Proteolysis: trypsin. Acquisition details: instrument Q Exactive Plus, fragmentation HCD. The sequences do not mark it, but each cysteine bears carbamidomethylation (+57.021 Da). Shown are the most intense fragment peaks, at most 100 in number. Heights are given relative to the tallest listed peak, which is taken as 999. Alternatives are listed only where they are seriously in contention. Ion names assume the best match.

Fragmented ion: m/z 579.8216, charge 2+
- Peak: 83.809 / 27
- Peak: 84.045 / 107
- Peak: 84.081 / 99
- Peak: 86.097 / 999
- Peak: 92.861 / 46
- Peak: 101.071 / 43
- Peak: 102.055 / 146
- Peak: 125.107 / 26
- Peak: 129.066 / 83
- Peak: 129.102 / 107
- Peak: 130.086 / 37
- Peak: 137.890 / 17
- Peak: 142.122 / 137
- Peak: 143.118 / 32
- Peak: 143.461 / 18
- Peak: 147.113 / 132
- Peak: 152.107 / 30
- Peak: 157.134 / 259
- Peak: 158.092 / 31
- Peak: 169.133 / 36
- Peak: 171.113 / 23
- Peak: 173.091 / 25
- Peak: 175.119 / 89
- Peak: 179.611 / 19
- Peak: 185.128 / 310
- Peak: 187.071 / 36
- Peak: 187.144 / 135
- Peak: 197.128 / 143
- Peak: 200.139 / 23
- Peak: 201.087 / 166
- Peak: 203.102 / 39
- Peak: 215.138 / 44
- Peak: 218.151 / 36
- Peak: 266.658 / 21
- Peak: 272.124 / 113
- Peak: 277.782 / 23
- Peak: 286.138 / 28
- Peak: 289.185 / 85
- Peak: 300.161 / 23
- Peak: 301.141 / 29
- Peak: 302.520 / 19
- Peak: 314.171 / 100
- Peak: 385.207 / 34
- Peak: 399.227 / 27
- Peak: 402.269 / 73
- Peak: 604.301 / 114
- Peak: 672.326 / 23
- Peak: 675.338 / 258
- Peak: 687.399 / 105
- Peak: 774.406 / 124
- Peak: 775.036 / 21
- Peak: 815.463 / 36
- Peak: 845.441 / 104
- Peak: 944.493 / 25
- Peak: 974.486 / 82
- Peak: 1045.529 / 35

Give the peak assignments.
84.045 imm. E-H2O | 84.081 imm. K-NH3 | 86.097 imm. L/I | 101.071 imm. Q | 102.055 imm. E | 129.102 y1-H2O | 130.086 y1-NH3 | 147.113 y1 | 187.144 a2 | 197.128 b2-H2O | 200.139 y2-H2O | 215.138 b2 | 218.151 y2 | 286.138 internal GEV | 289.185 y3 | 399.227 y8-H2O(2+) | 402.269 y4 | 687.399 y7 | 815.463 y8 | 944.493 y9

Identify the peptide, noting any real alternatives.
LTEQGEVIAAK, probability 0.99

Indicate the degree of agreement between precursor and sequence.
The calculated m/z is 579.8219, so the error is -0.5 ppm.

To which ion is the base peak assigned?
m/z 86.097 represents imm. L/I, namely the immonium ion of leucine or isoleucine.

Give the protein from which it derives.
Phosphoenolpyruvate carboxylase (ppc, A0A9W6LQN1, Methylocystis echinoides), residues 658 to 668; it is shared, with other genes numbering 1.

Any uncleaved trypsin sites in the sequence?
Zero missed sites.